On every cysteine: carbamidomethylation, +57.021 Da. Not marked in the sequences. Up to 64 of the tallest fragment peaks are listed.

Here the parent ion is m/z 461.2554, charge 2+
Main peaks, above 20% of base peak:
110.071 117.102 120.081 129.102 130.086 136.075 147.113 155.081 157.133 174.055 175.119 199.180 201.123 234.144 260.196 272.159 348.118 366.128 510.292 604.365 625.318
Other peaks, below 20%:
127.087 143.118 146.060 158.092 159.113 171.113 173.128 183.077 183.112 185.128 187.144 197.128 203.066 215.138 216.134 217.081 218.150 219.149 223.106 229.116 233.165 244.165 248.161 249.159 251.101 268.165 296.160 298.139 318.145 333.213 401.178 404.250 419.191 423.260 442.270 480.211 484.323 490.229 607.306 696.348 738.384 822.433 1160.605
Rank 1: VW[Dioxidation]SLAVSK
Reliability: 0.90
Alternative assignments: none
PTMs: dioxidation on W2; Molecular formula: C42H68N10O13; Error: -0.5 ppm; Bond coverage: 6 of 7; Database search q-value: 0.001; Neutral mass: 920.496 Da
Peak assignments:
mz,ion
147.113,y(1)
129.102,y(1)-18
130.086,y(1)-17
234.144,y(2)
272.159,internal SLA
604.365,y(6)
333.213,y(3)
404.250,y(4)
490.229,internal W[Dioxidation]SLA
822.433,y(7)
216.134,y(2)-18
419.191,internal W[Dioxidation]SL
318.145,b(2)
401.178,internal W[Dioxidation]SL-18

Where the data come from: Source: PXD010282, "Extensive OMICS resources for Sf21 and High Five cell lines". The study's record names Spodoptera frugiperda and Trichoplusia ni. Sample conditions: strain: Sf21; material: cells; extract: tryptic peptides, high pH reversed-phase prefractionated; method: MaxQuant Andromeda peak list, HCD FTMS. Digest: trypsin. Fragment peaks have been charge-reduced to 1+ wherever their charge could be determined.